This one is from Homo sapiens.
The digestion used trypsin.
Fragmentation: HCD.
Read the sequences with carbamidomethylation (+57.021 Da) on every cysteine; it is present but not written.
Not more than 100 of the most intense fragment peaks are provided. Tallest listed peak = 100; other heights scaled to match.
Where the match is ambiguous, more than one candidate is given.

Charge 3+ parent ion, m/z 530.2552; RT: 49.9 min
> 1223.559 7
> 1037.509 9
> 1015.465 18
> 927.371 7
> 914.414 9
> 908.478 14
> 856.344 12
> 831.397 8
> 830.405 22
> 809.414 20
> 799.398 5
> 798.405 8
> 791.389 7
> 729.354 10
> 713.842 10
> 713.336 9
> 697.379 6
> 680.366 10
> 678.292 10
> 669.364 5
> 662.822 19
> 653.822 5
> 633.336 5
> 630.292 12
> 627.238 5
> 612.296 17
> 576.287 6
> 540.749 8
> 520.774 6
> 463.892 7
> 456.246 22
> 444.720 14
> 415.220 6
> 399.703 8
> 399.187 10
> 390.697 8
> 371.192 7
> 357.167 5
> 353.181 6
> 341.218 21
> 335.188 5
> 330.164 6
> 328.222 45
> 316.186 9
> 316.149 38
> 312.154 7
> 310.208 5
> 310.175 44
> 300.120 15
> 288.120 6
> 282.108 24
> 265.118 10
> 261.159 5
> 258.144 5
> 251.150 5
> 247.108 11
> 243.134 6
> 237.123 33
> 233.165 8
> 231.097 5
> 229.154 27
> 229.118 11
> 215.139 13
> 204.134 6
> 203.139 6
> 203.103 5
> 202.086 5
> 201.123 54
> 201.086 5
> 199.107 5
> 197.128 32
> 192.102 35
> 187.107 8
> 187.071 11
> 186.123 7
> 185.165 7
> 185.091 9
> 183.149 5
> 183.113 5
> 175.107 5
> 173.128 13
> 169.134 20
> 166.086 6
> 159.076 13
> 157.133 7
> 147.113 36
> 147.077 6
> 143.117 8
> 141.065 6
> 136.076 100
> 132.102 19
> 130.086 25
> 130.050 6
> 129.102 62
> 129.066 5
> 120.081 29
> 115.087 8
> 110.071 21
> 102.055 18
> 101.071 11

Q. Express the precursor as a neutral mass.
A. It is 1587.744 Da, since (m/z − 1.00728) × 3 gives that value.

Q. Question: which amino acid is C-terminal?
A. Residue: lysine (K).

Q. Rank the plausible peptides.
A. YTTGEEVEVRDYK (prob. 99%)

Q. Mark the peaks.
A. 102.06 immonium E | 129.10 y1-H2O | 130.09 y1-NH3 | 136.08 immonium Y | 147.08 y2-NH3(2+) | 147.11 y1 | 237.12 a2 | 247.11 b2-H2O | 265.12 b2 | 288.12 int TGE | 310.18 y2 | 612.30 y10(2+) | 653.82 y11-H2O(2+) | 662.82 y11(2+) | 680.37 y5 | 713.34 y12(2+) | 713.84 y12(2+)+i | 809.41 y6 | 908.48 y7 | 1037.51 y8

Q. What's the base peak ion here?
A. The m/z 136.076 peak is immonium Y, meaning the immonium ion of tyrosine.